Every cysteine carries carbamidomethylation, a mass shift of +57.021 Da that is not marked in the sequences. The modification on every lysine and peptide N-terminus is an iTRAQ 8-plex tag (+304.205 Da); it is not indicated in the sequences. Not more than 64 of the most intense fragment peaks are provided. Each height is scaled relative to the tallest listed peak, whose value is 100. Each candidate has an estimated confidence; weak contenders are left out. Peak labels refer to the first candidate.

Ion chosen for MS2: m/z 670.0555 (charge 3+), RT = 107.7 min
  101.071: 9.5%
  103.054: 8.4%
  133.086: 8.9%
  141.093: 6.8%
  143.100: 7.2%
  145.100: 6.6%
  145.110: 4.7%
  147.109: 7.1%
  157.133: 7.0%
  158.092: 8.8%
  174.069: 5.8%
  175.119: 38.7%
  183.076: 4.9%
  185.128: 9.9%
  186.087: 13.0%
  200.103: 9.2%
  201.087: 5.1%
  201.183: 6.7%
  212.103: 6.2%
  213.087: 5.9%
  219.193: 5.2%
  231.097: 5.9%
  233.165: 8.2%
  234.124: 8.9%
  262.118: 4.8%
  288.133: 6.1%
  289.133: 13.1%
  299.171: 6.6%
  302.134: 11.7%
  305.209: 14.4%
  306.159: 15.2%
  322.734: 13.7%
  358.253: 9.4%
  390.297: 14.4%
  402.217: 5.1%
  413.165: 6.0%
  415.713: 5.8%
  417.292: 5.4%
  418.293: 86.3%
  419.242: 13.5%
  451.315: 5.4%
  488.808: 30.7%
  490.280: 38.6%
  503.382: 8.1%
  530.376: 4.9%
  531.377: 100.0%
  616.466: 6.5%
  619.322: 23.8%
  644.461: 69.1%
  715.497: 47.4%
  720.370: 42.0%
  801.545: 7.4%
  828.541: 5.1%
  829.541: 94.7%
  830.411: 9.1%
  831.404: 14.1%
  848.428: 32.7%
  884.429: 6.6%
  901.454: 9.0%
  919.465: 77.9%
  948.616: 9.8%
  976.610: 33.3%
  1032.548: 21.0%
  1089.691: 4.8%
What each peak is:
y1 175.12
y2 306.16
y3 419.24
y4 490.28
y5 619.32
y6 720.37
y7 848.43
y8 919.47
y9 1032.55
b1 418.29
b2 531.38
b3 644.46
b4 715.50
b5 829.54
b6 976.61
b7 1089.69
y1-17 158.09
y2-17 289.13
y3-17 402.22
y7-18 830.41
y7-17 831.40
y7-18^2+ 415.71
y8-18 901.45
a1 390.30
a2 503.38
a3 616.47
a5 801.55
a6 948.62
internal LA-28 157.13
internal EA-18 183.08
internal LA 185.13
internal AN 186.09
internal AQ 200.10
internal EA 201.09
internal TE-18 213.09
internal TE 231.10
internal NF-28 234.12
internal NF 262.12
internal LAN 299.17
internal TEA 302.13
imm. Q 101.07
Potential peptides:
1) ILLANFLAQTEALMR - 99%
Modifications: only the fixed ones
Elemental formula: C84[13C]7H154N23[15N]O24S
Calculated monoisotopic mass: 2007.1494 Da
Error: -2.3 ppm
Backbone bonds with an ion: 14 of 14
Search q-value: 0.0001
From protein: Glucose-6-phosphate isomerase (GPI, P06744)
Protein positions: 424-438
Taxon: Homo sapiens
Order taken from the database: none

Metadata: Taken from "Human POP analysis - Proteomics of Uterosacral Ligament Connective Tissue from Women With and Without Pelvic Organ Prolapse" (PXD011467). Sample organism: Homo sapiens. The protease used was trypsin. Measurements were performed with Q Exactive as the instrument.